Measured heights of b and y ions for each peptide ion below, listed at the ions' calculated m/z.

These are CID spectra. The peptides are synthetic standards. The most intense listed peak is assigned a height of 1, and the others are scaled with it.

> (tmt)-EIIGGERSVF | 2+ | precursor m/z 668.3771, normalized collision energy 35
265.155  0.02 "y2"
359.213  0.34 "b1"
472.297  0.33 "b2"
492.787  0.42 "b7++"
508.288  0.26 "y4"
536.303  0.25 "b8++"
585.381  1.00 "b3"
637.330  0.06 "y5"
642.402  0.14 "b4"
694.352  0.06 "y6"
699.424  0.12 "b5"
751.373  0.30 "y7"
828.466  0.32 "b6"
864.457  0.43 "y8"
977.541  0.38 "y9"
984.568  0.02 "b7"
1071.600  0.01 "b8"

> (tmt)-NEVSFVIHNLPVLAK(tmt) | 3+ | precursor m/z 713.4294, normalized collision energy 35
344.213  0.01 "b1"
376.276  0.09 "y1"
447.313  0.12 "y2"
473.256  0.02 "b2"
560.397  0.16 "y3"
572.324  0.05 "b3"
578.322  0.16 "b8++"
617.398  0.01 "y9++"
635.343  0.58 "b9++"
659.356  0.06 "b4"
666.932  0.03 "y10++"
691.885  0.95 "b10++"
740.466  0.03 "y11++"
756.518  1.00 "y5"
783.982  0.21 "y12++"
789.946  0.05 "b12++"
806.425  0.04 "b5"
833.516  0.02 "y13++"
846.488  0.07 "b13++"
869.602  0.12 "y6"
882.006  0.06 "b14++"
898.038  0.09 "y14++"
905.493  0.11 "b6"
983.645  0.12 "y7"
1018.577  0.19 "b7"
1120.704  0.02 "y8"
1155.636  0.01 "b8"
1269.679  0.01 "b9"

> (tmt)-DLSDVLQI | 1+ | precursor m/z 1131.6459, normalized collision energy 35
345.197  0.05 "b1"
458.281  0.06 "b2"
545.313  0.07 "b3"
660.340  0.94 "b4"
759.409  0.72 "b5"
872.493  0.85 "b6"
1000.551  1.00 "b7"

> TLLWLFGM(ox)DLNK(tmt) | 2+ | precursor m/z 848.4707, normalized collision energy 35
328.223  0.07 "b3"
376.276  0.29 "y1"
461.747  0.02 "y6++"
490.319  0.33 "y2"
514.302  0.20 "b4"
535.281  0.08 "y7++"
591.823  0.09 "y8++"
603.403  0.18 "y3"
627.386  0.23 "b5"
684.863  0.69 "y9++"
718.430  0.34 "y4"
741.405  0.46 "y10++"
774.455  0.35 "b6"
797.947  0.15 "y11++"
831.476  0.23 "b7"
865.465  0.20 "y5"
922.487  0.99 "y6"
978.512  0.09 "b8"
1069.555  1.00 "y7"
1093.539  0.10 "b9"
1182.639  0.47 "y8"
1206.623  0.14 "b10"
1320.666  0.16 "b11"
1368.718  0.08 "y9"

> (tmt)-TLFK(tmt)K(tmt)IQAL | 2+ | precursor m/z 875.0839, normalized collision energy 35
331.198  0.06 "y3"
444.282  0.09 "y4"
474.818  0.02 "b4++"
579.902  0.03 "y6++"
591.370  0.05 "b3"
653.447  0.45 "b5++"
709.979  0.53 "y8++"
774.018  1.00 "b7++"
801.540  0.17 "y5"
809.537  0.53 "b8++"
948.628  0.10 "b4"
1158.797  0.10 "y6"
1305.866  0.13 "y7"
1418.950  0.10 "y8"

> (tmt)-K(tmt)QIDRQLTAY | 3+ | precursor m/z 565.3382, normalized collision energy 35
182.081  0.11 "y1"
253.118  0.09 "y2"
294.218  0.09 "b1++"
354.166  0.01 "y3"
358.247  0.15 "b2++"
414.789  0.11 "b3++"
433.722  0.01 "y7++"
467.250  0.07 "y4"
472.302  1.00 "b4++"
490.264  0.19 "y8++"
550.353  0.38 "b5++"
554.293  0.02 "y9++"
587.428  0.02 "b1"
614.382  0.11 "b6++"
670.924  0.17 "b7++"
715.487  0.01 "b2"
721.448  0.25 "b8++"
751.410  0.31 "y6"
756.967  0.43 "b9++"
866.437  0.08 "y7"
943.598  0.03 "b4"
979.521  0.03 "y8"
1107.579  0.06 "y9"

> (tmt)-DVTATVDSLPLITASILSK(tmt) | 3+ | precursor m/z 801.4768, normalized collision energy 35
376.276  0.98 "y1"
444.266  0.02 "b2"
463.308  0.90 "y2"
474.800  0.02 "y7++"
576.392  0.73 "y3"
587.884  0.06 "y9++"
616.350  0.06 "b4"
636.410  0.10 "y10++"
689.476  0.17 "y4"
692.952  1.00 "y11++"
717.398  0.06 "b5"
736.469  0.52 "y12++"
776.508  0.27 "y5"
816.466  0.04 "b6"
847.545  0.08 "y6"
929.559  0.04 "y16++"
931.493  0.06 "b7"
948.593  0.08 "y7"
1018.525  0.06 "b8"
1061.677  0.04 "y8"
1131.609  0.42 "b9"
1271.814  0.06 "y10"
1454.830  0.06 "b12"

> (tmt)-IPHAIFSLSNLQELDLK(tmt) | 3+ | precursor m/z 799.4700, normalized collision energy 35
289.187  0.06 "b3++"
324.705  0.06 "b4++"
343.254  0.17 "b1"
359.239  0.02 "y4++"
376.276  0.73 "y1"
381.247  0.12 "b5++"
440.307  0.05 "b2"
454.781  0.16 "b6++"
487.790  0.05 "y6++"
489.360  0.67 "y2"
498.297  0.12 "b7++"
544.332  0.03 "y7++"
554.839  0.07 "b8++"
577.366  0.09 "b3"
601.353  0.05 "y8++"
604.387  0.72 "y3"
644.869  0.12 "y9++"
648.403  0.08 "b4"
655.377  0.44 "b10++"
701.411  0.06 "y10++"
711.919  0.93 "b11++"
717.471  0.58 "y4"
744.927  0.05 "y11++"
761.487  0.37 "b5"
775.948  0.51 "b12++"
818.461  0.06 "y12++"
840.470  0.63 "b13++"
846.513  0.59 "y5"
875.003  0.03 "y13++"
897.012  0.59 "b14++"
908.556  0.06 "b6"
910.522  0.03 "y14++"
954.525  1.00 "b15++"
974.572  0.55 "y6"
979.051  0.02 "y15++"
995.588  0.05 "b7"
1011.067  0.58 "b16++"
1027.578  0.09 "y16++"
1087.656  0.14 "y7"
1108.672  0.07 "b8"
1195.704  0.03 "b9"
1201.699  0.12 "y8"
1288.731  0.12 "y9"
1309.747  0.02 "b10"
1401.815  0.02 "y10"
1422.831  0.06 "b11"
1488.847  0.01 "y11"
1635.916  0.01 "y12"

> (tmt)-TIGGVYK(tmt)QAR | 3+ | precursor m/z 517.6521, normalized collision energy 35
175.119  0.14 "y1"
187.611  0.02 "y3++"
246.156  0.02 "y2"
331.218  0.12 "b1"
374.215  0.02 "y3"
444.302  0.08 "b2"
447.772  0.06 "y5++"
497.306  0.08 "y6++"
501.323  0.08 "b3"
525.817  0.04 "y7++"
554.327  0.30 "y8++"
558.345  0.26 "b4"
589.371  0.44 "b7++"
610.869  0.48 "y9++"
653.400  0.80 "b8++"
657.413  0.28 "b5"
688.919  1.00 "b9++"
820.477  0.02 "b6"
894.536  0.02 "y5"
1107.647  0.02 "y8"

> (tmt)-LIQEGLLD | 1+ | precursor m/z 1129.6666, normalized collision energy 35
343.254  0.06 "b1"
456.338  0.14 "b2"
584.397  0.18 "b3"
713.440  0.31 "b4"
770.461  0.32 "b5"
787.420  0.01 "y7"
883.545  0.90 "b6"
996.629  1.00 "b7"

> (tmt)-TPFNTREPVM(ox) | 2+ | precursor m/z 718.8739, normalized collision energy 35
331.218  0.71 "b1"
538.290  0.43 "b7++"
636.351  0.57 "b9++"
689.382  0.14 "b4"
1106.530  1.00 "y9"